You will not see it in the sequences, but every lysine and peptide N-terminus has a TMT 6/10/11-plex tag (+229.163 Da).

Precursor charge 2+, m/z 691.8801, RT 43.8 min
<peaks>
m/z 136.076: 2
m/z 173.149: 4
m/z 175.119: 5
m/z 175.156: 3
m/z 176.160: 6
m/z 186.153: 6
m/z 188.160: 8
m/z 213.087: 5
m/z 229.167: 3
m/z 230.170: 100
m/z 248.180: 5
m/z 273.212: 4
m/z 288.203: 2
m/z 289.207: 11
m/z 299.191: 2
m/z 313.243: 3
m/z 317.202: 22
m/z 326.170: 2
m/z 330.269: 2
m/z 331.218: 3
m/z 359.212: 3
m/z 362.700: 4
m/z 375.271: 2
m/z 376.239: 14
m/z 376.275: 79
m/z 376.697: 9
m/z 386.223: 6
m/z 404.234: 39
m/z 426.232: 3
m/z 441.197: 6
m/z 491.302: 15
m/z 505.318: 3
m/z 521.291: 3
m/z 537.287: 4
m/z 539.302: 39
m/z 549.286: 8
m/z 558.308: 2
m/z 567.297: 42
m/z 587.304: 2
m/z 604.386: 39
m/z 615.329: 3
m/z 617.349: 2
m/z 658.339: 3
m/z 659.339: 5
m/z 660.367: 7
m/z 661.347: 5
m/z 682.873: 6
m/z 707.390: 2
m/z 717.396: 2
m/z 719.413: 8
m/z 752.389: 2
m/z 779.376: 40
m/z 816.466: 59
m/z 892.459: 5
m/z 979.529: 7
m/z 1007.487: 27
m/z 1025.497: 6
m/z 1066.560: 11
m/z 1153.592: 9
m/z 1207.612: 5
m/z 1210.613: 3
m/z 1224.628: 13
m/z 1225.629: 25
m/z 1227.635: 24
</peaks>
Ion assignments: {"376.275": "y1 +K", "491.302": "y2 +D", "604.386": "y3 +L", "719.413": "y4 +D", "816.466": "y5 +P", "979.529": "y6 +Y", "1066.560": "y7 +S", "317.202": "b1 +S", "404.234": "b2 +S", "567.297": "b3 +Y", "779.376": "b5 +PD", "892.459": "b6 +L", "1007.487": "b7 +D", "386.223": "b2-H2O", "549.286": "b3-H2O", "289.207": "a1", "376.239": "a2", "539.302": "a3", "682.873": "precursor-H2O++", "213.087": "internal PD", "326.170": "internal PDL", "441.197": "internal PDLD", "136.076": "immonium Y", "230.170": "whole tag"}
Ranking:
* SSYPDLDK (prob. 0.99)
Modifications: only the fixed ones
Elemental formula: C56[13C]8H101N11[15N]2O20
Theoretical neutral mass: 1381.7495 Da
Bonds covered: 7 of 7
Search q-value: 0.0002
Neutral mass: 1381.746 Da

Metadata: Taxonomy: Drosophila melanogaster. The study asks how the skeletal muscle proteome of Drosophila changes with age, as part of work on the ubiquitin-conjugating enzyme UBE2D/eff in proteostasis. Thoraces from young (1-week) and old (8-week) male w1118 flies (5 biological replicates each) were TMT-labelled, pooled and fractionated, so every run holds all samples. Recorded for this sample: run type: fraction series; strain: w1118; material: thorax (skeletal muscle), male; mixed conditions: age 1 week and 8 weeks; fraction: 10. The proteins had been digested by trypsin. These are HCD spectra acquired on Orbitrap Fusion.